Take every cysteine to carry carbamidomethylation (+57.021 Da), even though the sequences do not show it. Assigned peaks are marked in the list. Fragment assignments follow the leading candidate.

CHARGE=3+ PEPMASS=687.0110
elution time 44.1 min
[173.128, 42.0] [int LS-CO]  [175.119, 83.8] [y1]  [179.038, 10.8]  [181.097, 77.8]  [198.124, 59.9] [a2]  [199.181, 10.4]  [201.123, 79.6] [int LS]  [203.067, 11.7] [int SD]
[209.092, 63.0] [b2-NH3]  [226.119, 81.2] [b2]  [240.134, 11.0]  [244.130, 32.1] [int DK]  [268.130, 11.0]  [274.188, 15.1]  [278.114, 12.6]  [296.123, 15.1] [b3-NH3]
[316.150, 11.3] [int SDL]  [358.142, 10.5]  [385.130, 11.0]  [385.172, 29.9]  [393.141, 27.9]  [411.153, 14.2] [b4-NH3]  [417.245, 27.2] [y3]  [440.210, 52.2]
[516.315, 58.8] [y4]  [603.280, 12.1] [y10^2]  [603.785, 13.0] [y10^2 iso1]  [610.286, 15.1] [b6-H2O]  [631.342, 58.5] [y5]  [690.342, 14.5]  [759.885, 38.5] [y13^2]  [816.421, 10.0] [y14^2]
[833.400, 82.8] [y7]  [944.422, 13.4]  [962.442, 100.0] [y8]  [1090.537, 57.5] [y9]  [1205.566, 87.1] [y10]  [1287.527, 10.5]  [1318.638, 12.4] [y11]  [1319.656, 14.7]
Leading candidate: (+26.02)-QASDLSLIDKESDDVLER (75%)

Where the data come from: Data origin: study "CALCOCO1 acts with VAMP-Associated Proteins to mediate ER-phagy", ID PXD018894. Sample species: Homo sapiens. The sample: strain: Flp-In T-REx HEK293; material: cell lysate; genotype: stable expression of EGFP-CALCOCO1; treatment: bait: EGFP-CALCOCO1; extract: GFP immunoprecipitate. enzyme=trypsin. Spectra were recorded on Q Exactive using HCD fragmentation.